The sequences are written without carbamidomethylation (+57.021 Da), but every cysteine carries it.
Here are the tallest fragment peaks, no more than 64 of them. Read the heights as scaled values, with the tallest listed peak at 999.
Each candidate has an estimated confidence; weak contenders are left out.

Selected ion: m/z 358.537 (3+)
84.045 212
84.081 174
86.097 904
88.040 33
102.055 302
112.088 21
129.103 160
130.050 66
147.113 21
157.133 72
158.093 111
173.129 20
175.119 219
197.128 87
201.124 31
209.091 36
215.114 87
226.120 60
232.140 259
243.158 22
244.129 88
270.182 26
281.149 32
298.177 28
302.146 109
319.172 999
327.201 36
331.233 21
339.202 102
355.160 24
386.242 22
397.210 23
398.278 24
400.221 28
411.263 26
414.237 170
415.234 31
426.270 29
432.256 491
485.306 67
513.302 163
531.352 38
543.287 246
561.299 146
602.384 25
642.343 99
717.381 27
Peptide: DKIGVELSGR (secure)
Modifications: none | Chemical formula: C45H80N14O16 | Theoretical neutral mass: 1072.5877 Da | Share of listed intensity explained: 87% | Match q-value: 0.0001 | Residues whose order the peaks leave open: D1-K2
Interpreted peaks: 84.045 E-H2O immonium | 84.081 K-NH3 immonium | 86.097 L/I immonium | 88.040 a1 | 102.055 E immonium | 112.088 R-NH3 immonium | 158.093 y1-NH3 | 173.129 LS-CO internal | 175.119 y1 | 201.124 LS internal | 215.114 y2-NH3 | 226.120 b2-H2O | 232.140 y2 | 244.129 b2 | 270.182 IGV internal | 302.146 y3-NH3 | 319.172 y3 | 339.202 b3-H2O | 386.242 a4 | 397.210 b4-NH3 | 398.278 KIGV internal | 414.237 b4 | 415.234 y4-NH3 | 432.256 y4 | 485.306 a5 | 513.302 b5 | 543.287 y5-H2O | 561.299 y5 | 642.343 b6 | 717.381 y7

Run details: The proteins were cleaved with trypsin. MS instrument: Q Exactive Plus.